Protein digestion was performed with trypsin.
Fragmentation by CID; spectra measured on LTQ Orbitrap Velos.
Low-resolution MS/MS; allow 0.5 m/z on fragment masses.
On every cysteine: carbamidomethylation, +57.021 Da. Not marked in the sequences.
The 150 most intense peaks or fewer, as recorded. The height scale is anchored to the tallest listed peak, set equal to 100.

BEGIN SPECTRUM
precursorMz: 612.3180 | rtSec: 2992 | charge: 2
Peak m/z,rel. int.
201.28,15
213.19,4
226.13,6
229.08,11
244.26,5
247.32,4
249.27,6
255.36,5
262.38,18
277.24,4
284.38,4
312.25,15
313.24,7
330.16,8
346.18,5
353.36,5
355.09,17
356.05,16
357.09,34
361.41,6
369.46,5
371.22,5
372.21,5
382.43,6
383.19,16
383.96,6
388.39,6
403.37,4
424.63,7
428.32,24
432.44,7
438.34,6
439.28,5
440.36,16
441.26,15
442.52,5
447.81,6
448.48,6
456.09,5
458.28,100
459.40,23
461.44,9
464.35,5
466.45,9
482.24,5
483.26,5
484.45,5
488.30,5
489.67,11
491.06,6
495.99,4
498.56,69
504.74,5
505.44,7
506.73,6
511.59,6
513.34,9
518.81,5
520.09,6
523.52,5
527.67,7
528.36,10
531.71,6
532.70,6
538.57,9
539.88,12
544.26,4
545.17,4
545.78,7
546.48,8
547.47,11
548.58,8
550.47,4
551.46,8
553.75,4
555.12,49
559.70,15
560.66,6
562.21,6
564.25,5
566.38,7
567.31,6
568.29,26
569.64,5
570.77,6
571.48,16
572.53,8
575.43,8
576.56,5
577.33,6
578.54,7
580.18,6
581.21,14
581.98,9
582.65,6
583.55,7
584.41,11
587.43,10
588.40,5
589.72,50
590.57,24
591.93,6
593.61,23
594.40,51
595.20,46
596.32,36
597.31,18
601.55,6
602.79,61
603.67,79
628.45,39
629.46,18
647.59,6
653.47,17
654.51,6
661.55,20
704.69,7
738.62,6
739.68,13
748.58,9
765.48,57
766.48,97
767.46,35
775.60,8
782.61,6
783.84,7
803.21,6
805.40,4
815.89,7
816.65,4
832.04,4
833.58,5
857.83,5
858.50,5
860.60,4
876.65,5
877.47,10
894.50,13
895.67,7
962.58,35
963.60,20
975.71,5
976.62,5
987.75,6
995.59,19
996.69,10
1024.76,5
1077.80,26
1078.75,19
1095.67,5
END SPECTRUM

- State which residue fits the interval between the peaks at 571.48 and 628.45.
  Measured gap 56.97 versus residue mass 57.02: a match to glycine (G).

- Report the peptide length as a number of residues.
  Peptide length = 11 residues.

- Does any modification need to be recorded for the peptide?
  None to report.

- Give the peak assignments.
  201.28 [a2], 229.08 [b2], 312.25 [b3-H2O], 330.16 [b3], 440.36 [y4-H2O], 458.28 [y4], 498.56 [y9++], 555.12 [y10++], 568.29 [a5], 571.48 [y5], 572.53 [y5 iso1], 603.67 [precursor-H2O++], 628.45 [y6], 629.46 [y6 iso1], 653.47 [b6], 654.51 [b6 iso1], 765.48 [y7], 766.48 [b7], 767.46 [b7 iso1], 877.47 [y8-NH3], 894.50 [y8], 895.67 [y8 iso1], 962.58 [b9], 963.60 [b9 iso1], 995.59 [y9], 996.69 [y9 iso1]

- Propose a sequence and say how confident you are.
  DLTEHGLPVDK (99%)

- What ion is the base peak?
  m/z 458.28 represents y4, namely the last 4 residues (PVDK), charge 1+.

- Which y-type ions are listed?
  y4, y5, y6, y7, y8, y9 and y10.

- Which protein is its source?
  Lipoxygenase family protein (MXAN_1744, Q1DBH9), residues 512 to 522.